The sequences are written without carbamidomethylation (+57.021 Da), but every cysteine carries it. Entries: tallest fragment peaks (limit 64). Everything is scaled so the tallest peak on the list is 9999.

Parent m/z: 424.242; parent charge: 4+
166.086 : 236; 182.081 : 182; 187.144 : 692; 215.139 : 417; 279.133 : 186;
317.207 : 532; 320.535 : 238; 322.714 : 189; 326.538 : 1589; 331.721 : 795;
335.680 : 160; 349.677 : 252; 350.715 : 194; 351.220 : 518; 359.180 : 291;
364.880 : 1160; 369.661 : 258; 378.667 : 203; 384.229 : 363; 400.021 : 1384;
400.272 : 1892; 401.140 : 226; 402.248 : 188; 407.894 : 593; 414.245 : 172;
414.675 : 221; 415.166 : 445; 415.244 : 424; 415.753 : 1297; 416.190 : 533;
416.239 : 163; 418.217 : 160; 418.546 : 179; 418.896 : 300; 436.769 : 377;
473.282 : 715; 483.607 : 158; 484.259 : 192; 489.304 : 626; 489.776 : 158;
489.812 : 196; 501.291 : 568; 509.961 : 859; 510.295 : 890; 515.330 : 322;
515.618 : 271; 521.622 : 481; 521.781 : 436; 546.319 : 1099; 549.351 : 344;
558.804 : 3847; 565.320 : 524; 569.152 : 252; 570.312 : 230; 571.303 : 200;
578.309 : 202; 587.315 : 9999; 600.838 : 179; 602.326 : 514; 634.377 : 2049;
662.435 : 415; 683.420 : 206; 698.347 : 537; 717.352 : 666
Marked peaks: y(4) at 402.248, y(5) +A at 473.282, y(6) +E at 602.326, y(7) +D at 717.352, y(7)(2+) at 359.180, b(8)(2+) at 489.304, b(8)(3+) at 326.538, b(9)(3+) +D at 364.880, b(10)(3+) +E at 407.894, b(12)(3+) +AR at 483.607, b(14)(3+) +GG at 521.622, precursor(3+) at 565.320
Ranking: {"RRQKPTPLDEARGGL": "99%"}
Share of listed intensity explained: 17%
Bond coverage: 6 of 14
Neutral mass: 1692.939 Da

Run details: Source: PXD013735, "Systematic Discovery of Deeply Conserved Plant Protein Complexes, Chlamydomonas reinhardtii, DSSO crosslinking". The sample material stems from Chlamydomonas reinhardtii. Conditions of this sample: run type: fraction series; strain: UTEX 90; material: whole-cell native extract; treatment: DSSO crosslinking (0.5 mM, 1 hour); extract: size exclusion chromatography fraction of native extract; fraction: SEC fraction 14. Proteins were subjected to digestion with chymotrypsin. MS instrument: Orbitrap Fusion Lumos | fragmentation: CID.